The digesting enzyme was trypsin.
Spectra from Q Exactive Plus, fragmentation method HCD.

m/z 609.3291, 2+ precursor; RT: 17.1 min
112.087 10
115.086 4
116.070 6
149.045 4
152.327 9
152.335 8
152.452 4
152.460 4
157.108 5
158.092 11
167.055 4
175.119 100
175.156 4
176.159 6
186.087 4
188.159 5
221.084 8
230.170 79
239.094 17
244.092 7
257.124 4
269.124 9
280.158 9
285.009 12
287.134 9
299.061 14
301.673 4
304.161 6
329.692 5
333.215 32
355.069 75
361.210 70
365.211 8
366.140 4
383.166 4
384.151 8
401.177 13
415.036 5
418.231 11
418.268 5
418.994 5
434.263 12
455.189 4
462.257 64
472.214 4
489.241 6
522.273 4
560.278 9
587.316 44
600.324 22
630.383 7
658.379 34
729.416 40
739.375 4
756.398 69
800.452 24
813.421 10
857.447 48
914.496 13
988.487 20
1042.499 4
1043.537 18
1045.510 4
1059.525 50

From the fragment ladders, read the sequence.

Precursor at m/z 609.3291 and 2+, hence neutral mass 1216.644 Da.

Reading from the C-terminal end, the y series starts at water plus a proton (19.018):
y1 175.119: +156.101 = R
y2 304.161: +129.042 = E
y4 489.241: +185.080 = maybe A + N, or G + Q; order not shown
y5 560.278: +71.037 = A
y7 756.398: +196.120 = maybe P + V; order not shown
y8 857.447: +101.049 = T
Subtracting the last y ion from MH+: 360.20 = M with the terminal +229.16

The b series goes from the N-terminus, and its starting value is a proton (1.007):
b1 361.210: +360.203 = M with the terminal +229.16
b2 462.257: +101.047 = T
b4 658.379: +196.122 = maybe P + V; order not shown
b5 729.416: +71.037 = A
b6 800.452: +71.036 = A
b7 914.496: +114.044 = N
b8 1043.537: +129.041 = E
Mass difference, last b ion to MH+ minus H2O: 156.10 = R

Combined: (tmt)-MT[196.122]AANER. These steps give only the mass of each gap.

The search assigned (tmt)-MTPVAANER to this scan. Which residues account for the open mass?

- PV: calculated 196.121, observed 196.122
Calculated mass 1216.644 Da; observed 1216.644 Da.

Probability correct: 0.99
Annotated peaks: 112.087 is imm R-NH3; 157.108 is y1-H2O; 158.092 is y1-NH3; 175.119 is y1; 186.087 is internal-AN; 230.170 is tag ion; 244.092 is internal-NE; 257.124 is internal-AAN; 287.134 is y2-NH3; 304.161 is y2; 333.215 is a1; 361.210 is b1; 401.177 is y3-NH3; 434.263 is a2; 462.257 is b2; 472.214 is y4-NH3; 489.241 is y4; 560.278 is y5; 600.324 is precursor-H2O^2; 630.383 is a4; 658.379 is b4; 729.416 is b5; 739.375 is y7-NH3; 756.398 is y7; 800.452 is b6; 857.447 is y8; 914.496 is b7; 1043.537 is b8